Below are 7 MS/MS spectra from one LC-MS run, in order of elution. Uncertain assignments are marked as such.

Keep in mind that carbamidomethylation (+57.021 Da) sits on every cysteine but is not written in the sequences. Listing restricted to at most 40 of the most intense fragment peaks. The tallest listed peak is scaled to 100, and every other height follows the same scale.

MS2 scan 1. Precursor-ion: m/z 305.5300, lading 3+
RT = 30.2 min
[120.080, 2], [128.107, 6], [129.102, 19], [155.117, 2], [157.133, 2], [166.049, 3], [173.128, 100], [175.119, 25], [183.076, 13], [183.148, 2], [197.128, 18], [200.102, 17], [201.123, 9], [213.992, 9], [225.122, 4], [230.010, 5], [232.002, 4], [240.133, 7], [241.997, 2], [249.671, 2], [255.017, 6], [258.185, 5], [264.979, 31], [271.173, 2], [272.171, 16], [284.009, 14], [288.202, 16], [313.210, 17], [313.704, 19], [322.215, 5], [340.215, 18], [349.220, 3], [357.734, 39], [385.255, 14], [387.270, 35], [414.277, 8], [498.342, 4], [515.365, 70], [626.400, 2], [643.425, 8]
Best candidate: SLAQKVLR
Certainty: very strong
Lower-ranked matches: none close
Fragment assignments: a2 at 173.128; y1 at 175.119; int(AQ) at 200.102; b2 at 201.123; y4-17^2 at 249.671; y4^2 at 258.185; y2-17 at 271.173; y2 at 288.202; y5-17^2 at 313.704; y5^2 at 322.215; y6-17^2 at 349.220; y6^2 at 357.734; y3 at 387.270; y7^2 at 414.277; y4-17 at 498.342; y4 at 515.365; y5-17 at 626.400; y5 at 643.425

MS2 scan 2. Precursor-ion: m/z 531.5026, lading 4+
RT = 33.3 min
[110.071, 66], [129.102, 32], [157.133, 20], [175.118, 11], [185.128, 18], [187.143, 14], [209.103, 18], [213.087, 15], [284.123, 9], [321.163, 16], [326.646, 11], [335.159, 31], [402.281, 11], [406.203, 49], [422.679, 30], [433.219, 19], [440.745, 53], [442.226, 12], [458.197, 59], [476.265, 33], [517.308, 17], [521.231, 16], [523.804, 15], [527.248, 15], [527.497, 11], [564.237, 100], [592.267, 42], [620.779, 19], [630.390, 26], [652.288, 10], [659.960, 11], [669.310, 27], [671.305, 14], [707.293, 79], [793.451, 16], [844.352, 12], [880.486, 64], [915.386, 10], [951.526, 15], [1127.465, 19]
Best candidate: KQSGMHLTLPDAHDADSGSR
Certainty: very strong
Lower-ranked matches: none close
Fragment assignments: immonium H at 110.071; y1 at 175.118; int(AH) at 209.103; int(PD) at 213.087; int(PDA) at 284.123; b6-17^2 at 326.646; b6^2 at 335.159; y4 at 406.203; y8^2 at 422.679; b8-18^2 at 433.219; b8^2 at 442.226; y9^2 at 458.197; y5 at 521.231; parent-17^4 at 527.248; parent-17^4 iso1 at 527.497; y11^2 at 564.237; y6 at 592.267; y12^2 at 620.779; b6-17 at 652.288; b6 at 669.310; y13^2 at 671.305; y7 at 707.293; y8 at 844.352; y9 at 915.386; y11 at 1127.465

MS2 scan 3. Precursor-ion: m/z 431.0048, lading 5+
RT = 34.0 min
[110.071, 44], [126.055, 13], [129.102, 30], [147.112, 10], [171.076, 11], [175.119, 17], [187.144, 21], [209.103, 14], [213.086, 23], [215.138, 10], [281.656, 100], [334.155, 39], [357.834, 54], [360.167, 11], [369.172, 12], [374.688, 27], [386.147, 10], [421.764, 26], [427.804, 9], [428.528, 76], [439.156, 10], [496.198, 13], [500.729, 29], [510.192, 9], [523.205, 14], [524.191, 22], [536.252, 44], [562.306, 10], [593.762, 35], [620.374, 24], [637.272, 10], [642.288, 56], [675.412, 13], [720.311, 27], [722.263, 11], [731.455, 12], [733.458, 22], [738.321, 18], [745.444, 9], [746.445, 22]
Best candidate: QSGMHLTLPDAHDADSGSRR
Certainty: strong
Lower-ranked matches: none close
Fragment assignments: immonium H at 110.071; y1 at 175.119; int(LT-28) at 187.144; int(AH) at 209.103; int(PD) at 213.086; int(LT) at 215.138; y5^2 at 281.656; y9^3 at 334.155; y10^3 at 357.834; b7-18^2 at 369.172; y7^2 at 374.688; b4-18 at 386.147; y12^3 at 428.528; int(DAHD) at 439.156; y9^2 at 500.729; b5-18 at 523.205; b5-17 at 524.191; y10^2 at 536.252; y5 at 562.306; y11^2 at 593.762; b6-17 at 637.272; y12^2 at 642.288; b7-17 at 738.321

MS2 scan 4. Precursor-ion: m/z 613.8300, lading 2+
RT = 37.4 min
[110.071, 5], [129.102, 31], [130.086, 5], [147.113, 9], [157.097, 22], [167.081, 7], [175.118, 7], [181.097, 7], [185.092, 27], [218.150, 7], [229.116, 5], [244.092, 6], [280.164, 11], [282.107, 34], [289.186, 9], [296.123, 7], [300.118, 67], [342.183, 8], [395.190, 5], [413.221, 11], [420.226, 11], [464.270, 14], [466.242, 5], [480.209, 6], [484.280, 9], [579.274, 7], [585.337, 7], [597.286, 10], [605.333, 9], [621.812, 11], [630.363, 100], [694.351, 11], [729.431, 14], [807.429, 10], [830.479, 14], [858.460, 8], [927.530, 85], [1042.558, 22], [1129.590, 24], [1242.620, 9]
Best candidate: PSDPTVPLMAAK
Certainty: strong
Lower-ranked matches: none close
Fragment assignments: y1-18 at 129.102; y1-17 at 130.086; y1 at 147.113; a2 at 157.097; b2-18 at 167.081; b2 at 185.092; y2 at 218.150; b3-18 at 282.107; y3 at 289.186; b3 at 300.118; int(PLM) at 342.183; int(PLMA) at 413.221; y4 at 420.226; y9^2 at 464.270; b5-18 at 480.209; b6-18 at 579.274; b6 at 597.286; y6 at 630.363; y7 at 729.431; b8 at 807.429; y8 at 830.479; y9 at 927.530; y10 at 1042.558; y11 at 1129.590

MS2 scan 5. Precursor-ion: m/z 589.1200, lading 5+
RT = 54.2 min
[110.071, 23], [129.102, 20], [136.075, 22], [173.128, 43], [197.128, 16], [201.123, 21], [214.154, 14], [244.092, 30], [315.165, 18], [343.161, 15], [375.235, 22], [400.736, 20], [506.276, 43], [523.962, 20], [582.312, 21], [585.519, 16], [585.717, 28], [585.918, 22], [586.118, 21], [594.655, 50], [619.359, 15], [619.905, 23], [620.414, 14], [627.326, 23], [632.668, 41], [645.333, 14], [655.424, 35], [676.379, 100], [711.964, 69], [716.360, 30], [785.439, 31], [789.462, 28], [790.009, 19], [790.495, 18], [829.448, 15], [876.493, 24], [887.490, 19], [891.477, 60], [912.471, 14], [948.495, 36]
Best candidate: QLYKEALTVNPDGVRIMHSLGLMLSR
Certainty: strong
Lower-ranked matches: none close
Fragment assignments: immonium H at 110.071; immonium Y at 136.075; int(TV-28) at 173.128; int(TV) at 201.123; a2 at 214.154; int(TVN) at 315.165; y3 at 375.235; y4 at 506.276; y14^3 at 523.962; parent-18^5 at 585.519; parent-17^5 at 585.717; parent-17^5 iso1 at 585.918; parent-17^5 iso2 at 586.118; y16^3 at 594.655; y5 at 619.359; y17^3 at 632.668; y6 at 676.379; b6-17 at 716.360; y14^2 at 785.439; y7 at 789.462; b7-17 at 829.448; y8 at 876.493; y16^2 at 891.477; y17^2 at 948.495

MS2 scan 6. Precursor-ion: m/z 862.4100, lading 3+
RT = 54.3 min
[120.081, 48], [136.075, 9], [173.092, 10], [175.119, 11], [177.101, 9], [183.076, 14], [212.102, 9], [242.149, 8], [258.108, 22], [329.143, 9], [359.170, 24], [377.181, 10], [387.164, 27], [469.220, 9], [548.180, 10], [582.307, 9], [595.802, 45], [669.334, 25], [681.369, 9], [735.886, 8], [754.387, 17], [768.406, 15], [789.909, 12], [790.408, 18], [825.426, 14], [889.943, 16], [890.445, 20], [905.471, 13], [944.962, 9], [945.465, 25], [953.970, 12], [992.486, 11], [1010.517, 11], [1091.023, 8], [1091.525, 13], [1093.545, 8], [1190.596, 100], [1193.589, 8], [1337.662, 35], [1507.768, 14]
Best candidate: EAGFCIQEAAGLFPTSHSVLYMR as its M+1 isotope
Certainty: moderate
Lower-ranked matches: EAGFCIQ(deam)EAAGLFPTSHSVLYMR, very weak
Deamidation and a 13C precursor both add about 1 Da.
Fragment assignments, assuming the first: immonium F at 120.081; immonium Y at 136.075; a2 at 173.092; y1 at 175.119; b2-18 at 183.076; int(IQ) at 242.149; b3 at 258.108; int(QEA) at 329.143; b4-18 at 387.164; y3 at 469.220; y4 at 582.307; y10^2 at 595.802; y11^2 at 669.334; y5 at 681.369; y13^2 at 754.387; y6 at 768.406; y14^2 at 789.909; y14^2 iso1 at 790.408; y15^2 at 825.426; y16^2 at 889.943; y16^2 iso1 at 890.445; y7 at 905.471; y17-18^2 at 944.962; y17-17^2 at 945.465; y17^2 at 953.970; y8 at 992.486; y18^2 at 1010.517; y9 at 1093.545; y10 at 1190.596; y11 at 1337.662; y13 at 1507.768

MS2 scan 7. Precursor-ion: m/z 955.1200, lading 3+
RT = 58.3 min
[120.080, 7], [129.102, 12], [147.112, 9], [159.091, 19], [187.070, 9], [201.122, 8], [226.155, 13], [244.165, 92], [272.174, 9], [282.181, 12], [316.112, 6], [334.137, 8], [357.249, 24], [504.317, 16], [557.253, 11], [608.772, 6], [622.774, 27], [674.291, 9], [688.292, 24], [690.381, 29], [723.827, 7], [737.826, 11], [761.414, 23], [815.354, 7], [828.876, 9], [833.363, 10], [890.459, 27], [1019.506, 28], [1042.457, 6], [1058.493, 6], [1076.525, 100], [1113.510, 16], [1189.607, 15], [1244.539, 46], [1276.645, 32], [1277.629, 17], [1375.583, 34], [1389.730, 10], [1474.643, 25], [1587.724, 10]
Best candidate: WLEEAEHFAMMVISLGEEAGEFLPK
Certainty: strong
Lower-ranked matches: none close
Fragment assignments: immonium F at 120.080; y1-18 at 129.102; y1 at 147.112; immonium W at 159.091; int(GE) at 187.070; int(IS) at 201.122; y2-18 at 226.155; y2 at 244.165; a2 at 272.174; int(GEE) at 316.112; int(GEF) at 334.137; y3 at 357.249; y4 at 504.317; b9^2 at 557.253; b10^2 at 622.774; b11^2 at 688.292; y6 at 690.381; b12^2 at 737.826; y7 at 761.414; b14-18^2 at 828.876; y8 at 890.459; y9 at 1019.506; b8 at 1042.457; y10 at 1076.525; b9 at 1113.510; y11 at 1189.607; b10 at 1244.539; y12 at 1276.645; b11 at 1375.583; y13 at 1389.730; b12 at 1474.643; b13 at 1587.724

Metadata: The biological material was derived from Homo sapiens. Digestion: trypsin. How were the ions fragmented? By HCD.